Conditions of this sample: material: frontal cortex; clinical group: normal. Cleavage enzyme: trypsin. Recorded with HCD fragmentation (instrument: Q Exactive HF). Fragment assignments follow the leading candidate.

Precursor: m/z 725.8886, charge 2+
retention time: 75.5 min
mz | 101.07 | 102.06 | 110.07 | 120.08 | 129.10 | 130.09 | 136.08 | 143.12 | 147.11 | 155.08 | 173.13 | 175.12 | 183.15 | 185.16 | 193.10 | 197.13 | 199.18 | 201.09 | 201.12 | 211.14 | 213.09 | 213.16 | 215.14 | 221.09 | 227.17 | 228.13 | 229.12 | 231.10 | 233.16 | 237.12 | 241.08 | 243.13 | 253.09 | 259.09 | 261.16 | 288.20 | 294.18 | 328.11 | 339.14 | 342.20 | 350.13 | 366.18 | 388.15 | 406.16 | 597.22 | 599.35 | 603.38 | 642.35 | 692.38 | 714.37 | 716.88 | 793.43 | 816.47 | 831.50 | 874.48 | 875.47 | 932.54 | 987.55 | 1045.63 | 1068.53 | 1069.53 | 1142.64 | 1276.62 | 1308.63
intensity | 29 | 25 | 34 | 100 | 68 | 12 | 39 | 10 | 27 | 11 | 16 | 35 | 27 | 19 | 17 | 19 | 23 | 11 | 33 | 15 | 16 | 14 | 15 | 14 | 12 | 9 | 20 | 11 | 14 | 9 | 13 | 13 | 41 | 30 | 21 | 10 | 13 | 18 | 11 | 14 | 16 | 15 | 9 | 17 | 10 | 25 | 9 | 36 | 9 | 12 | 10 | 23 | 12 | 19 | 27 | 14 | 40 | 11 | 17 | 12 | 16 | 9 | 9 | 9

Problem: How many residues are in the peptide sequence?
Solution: A total of 12 residues.

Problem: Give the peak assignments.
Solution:
* 147.11 = y1 +K
* 603.38 = y5
* 831.50 = y7 +DL
* 932.54 = y8 +T
* 1045.63 = y9 +L
* 259.09 = b2 +EE
* 406.16 = b3 +F
* 129.10 = y1-H2O
* 130.09 = y1-NH3
* 241.08 = b2-H2O
* 388.15 = b3-H2O
* 102.06 = a1
* 231.10 = a2
* 716.88 = precursor-H2O++
* 101.07 = imm(Q)
* 120.08 = imm(F)

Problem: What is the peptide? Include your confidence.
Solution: EEFLTDLSQLKK (99%)

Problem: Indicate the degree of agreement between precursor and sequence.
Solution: The calculated m/z equals 725.8930; accordingly, the error equals -6.1 ppm.

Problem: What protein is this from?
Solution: Glycogen phosphorylase, brain form (PYGB, P11216), residues 510 to 521.